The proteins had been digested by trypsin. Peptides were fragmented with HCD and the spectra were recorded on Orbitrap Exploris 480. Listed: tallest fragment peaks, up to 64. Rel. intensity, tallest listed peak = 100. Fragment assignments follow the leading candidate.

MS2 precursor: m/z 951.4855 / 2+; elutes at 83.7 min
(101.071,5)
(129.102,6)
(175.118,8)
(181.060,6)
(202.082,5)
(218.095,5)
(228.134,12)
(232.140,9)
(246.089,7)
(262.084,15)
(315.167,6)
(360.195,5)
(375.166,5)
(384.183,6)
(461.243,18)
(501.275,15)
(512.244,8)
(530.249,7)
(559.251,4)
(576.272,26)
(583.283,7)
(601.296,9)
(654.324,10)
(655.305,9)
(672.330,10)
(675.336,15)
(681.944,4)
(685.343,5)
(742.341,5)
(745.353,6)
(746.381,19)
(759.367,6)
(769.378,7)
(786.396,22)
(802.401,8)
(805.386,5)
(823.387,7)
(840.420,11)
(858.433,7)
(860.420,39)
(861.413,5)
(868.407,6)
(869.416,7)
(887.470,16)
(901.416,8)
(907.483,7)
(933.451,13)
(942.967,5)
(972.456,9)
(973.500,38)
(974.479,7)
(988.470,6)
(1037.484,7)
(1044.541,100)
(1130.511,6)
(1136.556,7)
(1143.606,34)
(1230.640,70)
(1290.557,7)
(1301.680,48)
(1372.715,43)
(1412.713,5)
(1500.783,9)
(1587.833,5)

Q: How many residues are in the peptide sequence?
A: The peptide has 19 residues.

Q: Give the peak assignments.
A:
y1 +R 175.12
y2 +G 232.14
y3 +Q 360.20
y4 +T 461.24
y5 +D 576.27
y6 +V 675.34
y7 +A 746.38
y8 +N 860.42
y9 +L 973.50
y10 +A 1044.54
y11 +V 1143.61
y12 +S 1230.64
y13 +A 1301.68
y14 +A 1372.72
y15 +Q 1500.78
y16 +S 1587.83
b2 +LN 228.13
b3 +S 315.17
b5 +SQ 530.25
b6 +A 601.30
b7 +A 672.33
b8 +S 759.37
b9 +V 858.43
y5-17 559.25
b4-18 384.18
b5-18 512.24
b6-18 583.28
b7-18 654.32
b7-17 655.31
b8-17 742.34
b9-18 840.42
precursor-17(2+) 942.97
internal NS 202.08
imm(Q) 101.07

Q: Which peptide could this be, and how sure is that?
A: LNSSQAASVALNAVDTQGR
Est. probability: 0.99
Could also be: none found

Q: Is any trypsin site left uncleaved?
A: None present.

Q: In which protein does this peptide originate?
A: Transmembrane protein (RL3501, Q1MDI8, Rhizobium johnstonii), residues 242 to 260; it is shared, with other genes numbering 2.

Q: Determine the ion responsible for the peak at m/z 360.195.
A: The signal at m/z 360.195 corresponds to y3, namely the last 3 residues (QGR), charge 1+.